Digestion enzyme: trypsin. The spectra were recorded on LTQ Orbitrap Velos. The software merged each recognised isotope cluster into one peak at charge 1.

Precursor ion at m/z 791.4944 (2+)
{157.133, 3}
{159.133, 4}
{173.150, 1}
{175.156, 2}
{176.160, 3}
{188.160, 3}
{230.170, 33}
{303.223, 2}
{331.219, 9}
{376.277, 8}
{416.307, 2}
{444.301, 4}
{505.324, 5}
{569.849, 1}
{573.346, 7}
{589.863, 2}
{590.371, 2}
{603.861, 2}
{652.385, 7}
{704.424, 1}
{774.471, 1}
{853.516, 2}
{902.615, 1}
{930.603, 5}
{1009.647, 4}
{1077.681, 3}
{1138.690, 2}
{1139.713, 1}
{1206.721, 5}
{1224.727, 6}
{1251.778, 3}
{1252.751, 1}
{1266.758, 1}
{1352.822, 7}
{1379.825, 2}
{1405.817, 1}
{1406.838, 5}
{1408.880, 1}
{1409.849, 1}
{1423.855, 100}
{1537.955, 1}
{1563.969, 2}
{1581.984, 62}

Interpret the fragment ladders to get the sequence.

The precursor ion (m/z 791.4944, charge 2+) has a neutral mass of 1580.974 Da.

y series from the C-terminal end, starting value H2O + H+ (19.018):
y1 376.277: +357.259 = K(+229.16)
y2 505.324: +129.047 = E
y3 652.385: +147.061 = F
y4 1009.647: +357.262 = K(+229.16)
y5 1138.690: +129.043 = E
y6 1251.778: +113.088 = L/I
Step from the last y ion to MH+: 330.20 = T with the terminal +229.16

b series, N-terminal residue first, counted from a proton (1.007):
b1 331.219: +330.212 = T with the terminal +229.16
b2 444.301: +113.082 = L/I
b3 573.346: +129.045 = E
b4 930.603: +357.257 = K(+229.16)
b5 1077.681: +147.078 = F
b6 1206.721: +129.040 = E
From: last b ion; to: whole peptide (MH+ - H2O); difference: 357.25 = K(+229.16)

[TMT6plex]-TIEK[TMT6plex]FEK[TMT6plex] matches; calculated mass 1580.975 Da. Caveat: nothing in these steps tells L from I.

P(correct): 99%
Matched peaks: [(376.277, "y1"), (505.324, "y2"), (652.385, "y3"), (1009.647, "y4"), (1138.690, "y5"), (569.849, "y5^2+"), (1251.778, "y6"), (331.219, "b1"), (444.301, "b2"), (573.346, "b3"), (930.603, "b4"), (1077.681, "b5"), (1206.721, "b6"), (603.861, "b6^2+"), (303.223, "a1"), (416.307, "a2"), (902.615, "a4"), (1581.984, "precursor"), (230.170, "intact tag")]